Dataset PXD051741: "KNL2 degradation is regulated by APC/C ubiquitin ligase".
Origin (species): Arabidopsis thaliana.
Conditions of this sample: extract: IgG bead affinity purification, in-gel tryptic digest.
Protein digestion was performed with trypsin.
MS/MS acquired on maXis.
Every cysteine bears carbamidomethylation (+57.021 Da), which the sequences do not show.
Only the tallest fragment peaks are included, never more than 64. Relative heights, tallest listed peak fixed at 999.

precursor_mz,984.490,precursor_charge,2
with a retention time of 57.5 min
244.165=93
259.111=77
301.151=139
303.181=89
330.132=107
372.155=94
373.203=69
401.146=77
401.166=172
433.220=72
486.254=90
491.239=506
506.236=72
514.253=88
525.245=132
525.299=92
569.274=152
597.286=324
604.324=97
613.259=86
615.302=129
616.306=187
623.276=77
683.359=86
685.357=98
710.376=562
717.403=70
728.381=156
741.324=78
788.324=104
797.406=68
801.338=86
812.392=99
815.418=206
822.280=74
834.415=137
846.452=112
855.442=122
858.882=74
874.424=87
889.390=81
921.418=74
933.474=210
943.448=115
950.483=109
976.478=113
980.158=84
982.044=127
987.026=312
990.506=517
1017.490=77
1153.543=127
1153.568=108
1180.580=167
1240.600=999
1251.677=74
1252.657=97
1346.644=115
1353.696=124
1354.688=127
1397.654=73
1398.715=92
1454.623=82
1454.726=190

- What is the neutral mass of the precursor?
  1966.965 Da. Working: subtract the proton mass 1.00728 from the m/z, then multiply by 2.

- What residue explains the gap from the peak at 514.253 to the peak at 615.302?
  Delta = 101.049; match: threonine (T) (residue mass 101.048).

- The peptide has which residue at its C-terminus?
  The residue is arginine (R).

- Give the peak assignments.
  1240.600 (y11+); 710.376 (b7-H2O+); 990.506 (y9+); 491.239 (y4+); 597.286 (b6-H2O+); 933.474 (y8+); 815.418 (b8+); 1454.726 (y13+); 401.166 (b4+); 728.381 (b7+); 615.302 (b6+); 1354.688 (y12+ iso1); 1353.696 (y12+); 1346.644 (b13-H2O+); 846.452 (y7+); 1153.568 (y10+); 330.132 (b3+); 604.324 (y5+); 486.254 (a5+); 303.181 (y2+); 514.253 (b5+); 1017.490 (b10-H2O+); 717.403 (y6+); 797.406 (b8-H2O+)

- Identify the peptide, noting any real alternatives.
  AEEALTISYGSELIGMQR
P(correct): 99%

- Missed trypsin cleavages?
  Zero.

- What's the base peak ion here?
  mz=1240.600; ion=y11+; description=the last 11 residues (SYGSELIGMQR), charge 1+

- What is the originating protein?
  Clustered mitochondria protein (FMT, F4J5S1), residues 393 to 410; it is shared, with other genes numbering 5.

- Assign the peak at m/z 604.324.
  The peak at m/z 604.324 is assigned to y5+, which represents the last 5 residues (IGMQR), charge 1+.